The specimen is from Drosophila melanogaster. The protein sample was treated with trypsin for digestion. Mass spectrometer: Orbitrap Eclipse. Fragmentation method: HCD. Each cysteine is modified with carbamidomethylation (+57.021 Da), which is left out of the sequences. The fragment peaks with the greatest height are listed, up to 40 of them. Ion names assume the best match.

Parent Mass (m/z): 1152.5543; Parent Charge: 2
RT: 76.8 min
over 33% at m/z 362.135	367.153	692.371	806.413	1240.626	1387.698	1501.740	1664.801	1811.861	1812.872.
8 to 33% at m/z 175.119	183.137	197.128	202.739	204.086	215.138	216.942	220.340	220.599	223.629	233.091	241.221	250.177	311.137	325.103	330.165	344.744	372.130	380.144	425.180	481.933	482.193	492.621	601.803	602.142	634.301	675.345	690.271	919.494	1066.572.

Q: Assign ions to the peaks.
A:
| m/z | ion |
|---|---|
| 175.119 | y1 +R |
| 692.371 | y6 |
| 806.413 | y7 +N |
| 919.494 | y8 +L |
| 1066.572 | y9 +F |
| 1240.626 | y11 +SS |
| 1387.698 | y12 +F |
| 1501.740 | y13 +N |
| 1664.801 | y14 +Y |
| 1811.861 | y15 +F |
| 380.144 | b3 +YSE |
| 675.345 | y6-NH3 |
| 233.091 | b2-H2O |
| 362.135 | b3-H2O |
| 311.137 | int FY |
| 330.165 | int SEI |
| 425.180 | int FYN |
| 1812.872 | y15 isotope |

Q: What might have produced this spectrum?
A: YSEIFYNFSSFLNPGSIYR [0.99]

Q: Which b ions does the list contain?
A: b3.

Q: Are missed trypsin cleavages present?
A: Count: 0.

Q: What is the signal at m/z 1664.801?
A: The m/z 1664.801 peak is y14, meaning the last 14 residues (YNFSSFLNPGSIYR), charge 1+.